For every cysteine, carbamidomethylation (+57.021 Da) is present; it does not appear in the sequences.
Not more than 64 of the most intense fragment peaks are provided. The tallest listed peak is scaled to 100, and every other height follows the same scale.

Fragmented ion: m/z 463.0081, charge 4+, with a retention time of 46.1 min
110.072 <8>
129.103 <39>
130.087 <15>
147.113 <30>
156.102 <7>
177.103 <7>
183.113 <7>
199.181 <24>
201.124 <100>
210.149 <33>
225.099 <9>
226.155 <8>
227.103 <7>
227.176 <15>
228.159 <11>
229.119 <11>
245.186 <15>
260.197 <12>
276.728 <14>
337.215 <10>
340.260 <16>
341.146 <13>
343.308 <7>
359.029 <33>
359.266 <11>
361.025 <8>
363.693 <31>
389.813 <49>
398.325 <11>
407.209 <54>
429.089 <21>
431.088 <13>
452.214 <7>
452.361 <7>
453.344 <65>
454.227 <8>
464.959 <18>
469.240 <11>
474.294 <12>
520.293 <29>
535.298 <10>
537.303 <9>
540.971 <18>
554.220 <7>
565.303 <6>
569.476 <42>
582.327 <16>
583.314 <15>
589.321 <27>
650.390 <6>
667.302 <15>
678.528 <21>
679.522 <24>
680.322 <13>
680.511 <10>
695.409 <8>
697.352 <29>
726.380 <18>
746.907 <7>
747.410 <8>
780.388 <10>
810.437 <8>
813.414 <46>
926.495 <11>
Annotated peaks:
147.113 → y1
260.197 → y2
359.266 → y3
474.294 → y4
589.321 → y5
726.380 → y6
363.693 → y6++
813.414 → y7
407.209 → y7++
926.495 → y8
520.293 → y9++
746.907 → y13++
540.971 → y14+++
229.119 → b2
583.314 → b5
697.352 → b6
810.437 → b7
129.103 → y1-H2O
130.087 → y1-NH3
565.303 → b5-H2O
680.322 → b6-NH3
201.124 → a2
199.181 → internal LL-CO
225.099 → internal SH
226.155 → internal KP
227.103 → internal PE
227.176 → internal LL
340.260 → internal LLI
341.146 → internal PEN
469.240 → internal KPEN
110.072 → immonium H
747.410 → y13++ isotope
Interpretation: DIKPENLLISHN[+0.9840]DVLK 99%
Modified residues: deamidation on N12
Molecular formula: C82H137N21O27
Mass error: +2.2 ppm
Backbone bonds with an ion: 13 of 15
From protein: Cyclin-dependent kinase-like 5 (CDKL5, O76039)
Position in protein: 135-150
Measured neutral mass: 1848.003 Da
Stretches of unproven order: D1-I2, P4-E5

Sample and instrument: Source organism: Homo sapiens. The enzyme used for digestion was trypsin. Ion dissociation was performed by HCD.